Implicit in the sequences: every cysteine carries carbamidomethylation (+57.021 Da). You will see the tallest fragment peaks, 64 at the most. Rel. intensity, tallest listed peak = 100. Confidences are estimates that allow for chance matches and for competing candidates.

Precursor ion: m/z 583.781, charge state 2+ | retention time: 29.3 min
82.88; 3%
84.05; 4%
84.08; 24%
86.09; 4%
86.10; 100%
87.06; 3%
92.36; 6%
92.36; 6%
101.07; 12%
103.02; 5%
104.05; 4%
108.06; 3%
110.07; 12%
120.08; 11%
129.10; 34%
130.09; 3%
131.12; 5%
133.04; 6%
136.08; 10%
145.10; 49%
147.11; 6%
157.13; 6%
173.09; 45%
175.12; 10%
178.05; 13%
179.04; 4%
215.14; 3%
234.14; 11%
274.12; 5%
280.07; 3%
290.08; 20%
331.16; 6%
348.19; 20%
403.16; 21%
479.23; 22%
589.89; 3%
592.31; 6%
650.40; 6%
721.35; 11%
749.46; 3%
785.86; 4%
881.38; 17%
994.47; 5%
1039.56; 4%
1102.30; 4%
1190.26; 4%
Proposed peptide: TAICEIMNSK, probability 0.99
Monoisotopic mass: 1165.5471 Da; Matched intensity: 75%; Backbone bonds with an ion: 8 of 9; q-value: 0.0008; From protein: Intestinal mucin-like protein (LOC106591145, A0ABM3CIE7); Taxon: Salmo salar
Fragment assignments:
| m/z | ion |
|---|---|
| 84.05 | imm. E-H2O |
| 84.08 | imm. K-NH3 |
| 86.10 | imm. L/I |
| 87.06 | imm. N |
| 104.05 | imm. M |
| 129.10 | y1-H2O+ |
| 130.09 | y1-NH3+ |
| 133.04 | imm. C(cam) |
| 145.10 | a2+ |
| 147.11 | y1+ |
| 173.09 | b2+ |
| 234.14 | y2+ |
| 274.12 | int(IC) |
| 290.08 | int(CE) |
| 331.16 | y3-NH3+ |
| 348.19 | y3+ |
| 403.16 | int(ICE) |
| 479.23 | y4+ |
| 592.31 | y5+ |
| 721.35 | y6+ |
| 881.38 | y7+ |
| 994.47 | y8+ |

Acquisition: Sample: Salmo salar. Sample conditions: material: skin mucus; time: 7 weeks of feeding. Protein digestion was performed with trypsin. The measurements used Q Exactive as the mass spectrometer and HCD for fragmentation.